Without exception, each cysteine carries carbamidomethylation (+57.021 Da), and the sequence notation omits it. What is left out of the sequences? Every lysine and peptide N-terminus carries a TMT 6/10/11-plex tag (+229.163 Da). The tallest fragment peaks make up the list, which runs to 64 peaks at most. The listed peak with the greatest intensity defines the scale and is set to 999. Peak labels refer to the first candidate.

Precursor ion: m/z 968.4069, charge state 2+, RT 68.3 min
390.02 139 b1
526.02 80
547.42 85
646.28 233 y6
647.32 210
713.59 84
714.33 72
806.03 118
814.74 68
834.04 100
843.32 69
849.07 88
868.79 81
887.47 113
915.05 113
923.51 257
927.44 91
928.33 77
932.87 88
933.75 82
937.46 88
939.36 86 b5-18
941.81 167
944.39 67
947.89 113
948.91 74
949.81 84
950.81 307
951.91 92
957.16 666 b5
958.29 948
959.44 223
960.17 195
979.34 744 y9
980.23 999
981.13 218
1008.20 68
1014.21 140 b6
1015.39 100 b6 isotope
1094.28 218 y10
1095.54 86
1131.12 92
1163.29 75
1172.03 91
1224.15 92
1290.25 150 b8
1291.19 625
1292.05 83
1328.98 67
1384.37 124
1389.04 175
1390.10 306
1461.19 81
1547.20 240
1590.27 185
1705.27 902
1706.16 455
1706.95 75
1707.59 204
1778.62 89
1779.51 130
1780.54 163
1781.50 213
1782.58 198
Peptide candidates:
1. CYCEDGFEVAEDGR - 0.99
Modifications: only the fixed ones
Precursor error: +0.8 ppm
Cleavages seen: 5 of 13
Source protein: Low-density lipoprotein receptor-related protein 1B (Lrp1b, Q9JI18)
Residues: 138-151
Species: Mus musculus
Stretches of unproven order: Y2-E4, F7-E8, V9-R14

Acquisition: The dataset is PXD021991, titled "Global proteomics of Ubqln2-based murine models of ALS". Species listed for the study: Homo sapiens and Mus musculus. Digestion protease: trypsin. MS/MS fragmentation: CID. Fragments were measured at unit resolution, so match them within 0.5 m/z.